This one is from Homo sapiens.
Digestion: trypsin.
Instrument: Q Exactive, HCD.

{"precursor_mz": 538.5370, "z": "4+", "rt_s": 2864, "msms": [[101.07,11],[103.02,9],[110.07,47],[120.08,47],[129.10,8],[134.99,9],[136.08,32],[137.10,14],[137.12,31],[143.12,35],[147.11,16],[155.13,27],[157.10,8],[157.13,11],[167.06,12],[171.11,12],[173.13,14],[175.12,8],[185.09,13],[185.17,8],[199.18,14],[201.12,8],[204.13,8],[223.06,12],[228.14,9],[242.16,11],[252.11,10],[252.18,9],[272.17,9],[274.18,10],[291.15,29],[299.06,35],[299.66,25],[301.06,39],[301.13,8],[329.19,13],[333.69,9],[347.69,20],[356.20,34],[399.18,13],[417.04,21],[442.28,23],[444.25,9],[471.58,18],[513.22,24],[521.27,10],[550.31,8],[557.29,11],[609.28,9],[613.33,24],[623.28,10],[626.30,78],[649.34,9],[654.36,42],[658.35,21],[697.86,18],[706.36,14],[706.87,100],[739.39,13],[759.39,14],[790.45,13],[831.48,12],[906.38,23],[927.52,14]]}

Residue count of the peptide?
Peptide length = 19 residues.

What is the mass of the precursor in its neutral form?
Evaluating 4 × (m/z − 1.00728) gives 2150.119 Da.

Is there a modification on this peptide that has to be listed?
Yes, the following: a heavy SILAC label on K13 and a heavy SILAC label on K19.

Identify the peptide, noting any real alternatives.
* FNHNLLPSETAHK(+8)PDLSSK(+8) (prob. 99%)

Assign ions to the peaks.
H immonium (110.07), F immonium (120.08), y1-H2O (137.12), y1 (155.13), int(PS-CO) (157.10), int(LS-CO) (173.13), int(PS) (185.09), int(LS) (201.12), int(NL) (228.14), y2 (242.16), int(NH) (252.11), int(HK(+8)) (274.18), y3 (329.19), b3 (399.18), y4 (442.28), y13^3 (471.58), b4 (513.22), y10^2 (550.31), y5 (557.29), b5-NH3 (609.28), int(PSETAH) (623.28), b5 (626.30), y12-H2O^2 (649.34), y6 (654.36), y12^2 (658.35), y13-H2O^2 (697.86), y13^2 (706.87), b6 (739.39), y7 (790.45), y8 (927.52)

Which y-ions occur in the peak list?
y1, y2, y3, y4, y5, y6, y7, y8, y10, y12 and y13.

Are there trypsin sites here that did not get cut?
Zero.

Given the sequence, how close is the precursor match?
Calculation gives m/z 538.5346, hence an error of +4.5 ppm.